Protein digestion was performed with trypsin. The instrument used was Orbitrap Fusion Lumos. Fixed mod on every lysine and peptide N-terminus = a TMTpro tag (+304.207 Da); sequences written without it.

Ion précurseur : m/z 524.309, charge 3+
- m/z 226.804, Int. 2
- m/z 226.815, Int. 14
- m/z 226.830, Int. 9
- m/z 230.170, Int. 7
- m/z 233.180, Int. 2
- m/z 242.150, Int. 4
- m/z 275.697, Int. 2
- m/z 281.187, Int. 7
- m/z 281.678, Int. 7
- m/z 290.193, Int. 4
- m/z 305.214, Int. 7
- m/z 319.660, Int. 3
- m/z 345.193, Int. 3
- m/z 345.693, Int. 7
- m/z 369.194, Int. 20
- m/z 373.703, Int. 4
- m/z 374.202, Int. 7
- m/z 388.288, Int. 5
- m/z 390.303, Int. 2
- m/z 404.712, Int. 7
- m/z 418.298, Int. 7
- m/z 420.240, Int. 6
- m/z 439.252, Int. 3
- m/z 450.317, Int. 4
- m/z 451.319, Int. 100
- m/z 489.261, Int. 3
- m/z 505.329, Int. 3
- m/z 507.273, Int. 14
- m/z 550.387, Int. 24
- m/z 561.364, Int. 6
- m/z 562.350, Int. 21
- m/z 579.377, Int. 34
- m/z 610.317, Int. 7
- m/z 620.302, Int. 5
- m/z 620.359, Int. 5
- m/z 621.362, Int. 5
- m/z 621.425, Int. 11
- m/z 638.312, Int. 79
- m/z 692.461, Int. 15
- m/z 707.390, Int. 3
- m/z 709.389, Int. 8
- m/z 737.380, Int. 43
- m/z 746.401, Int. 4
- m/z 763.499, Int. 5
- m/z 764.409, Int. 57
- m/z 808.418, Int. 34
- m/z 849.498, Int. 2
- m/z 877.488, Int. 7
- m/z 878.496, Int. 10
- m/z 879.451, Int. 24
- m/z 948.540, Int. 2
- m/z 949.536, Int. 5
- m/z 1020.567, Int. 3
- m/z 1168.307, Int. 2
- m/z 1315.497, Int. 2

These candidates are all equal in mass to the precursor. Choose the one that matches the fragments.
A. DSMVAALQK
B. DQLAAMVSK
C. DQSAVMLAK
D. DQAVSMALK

Which one? A, DSMVAALQK. Compare the matched b and y ions: 11 for A, 2 for B, 2 for C and 2 for D.

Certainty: 0.99
Peak annotations:
451.319 → y1+ +K
579.377 → y2+ +Q
290.193 → y2++
692.461 → y3+ +L
763.499 → y4+ +A
420.240 → b1+ +D
507.273 → b2+ +S
638.312 → b3+ +M
737.380 → b4+ +V
808.418 → b5+ +A
879.451 → b6+ +A
561.364 → y2-H2O+
562.350 → y2-NH3+
281.678 → y2-NH3++
489.261 → b2-H2O+
620.302 → b3-H2O+
610.317 → a3+
709.389 → a4+
242.150 → LQ internal
305.214 → tag ion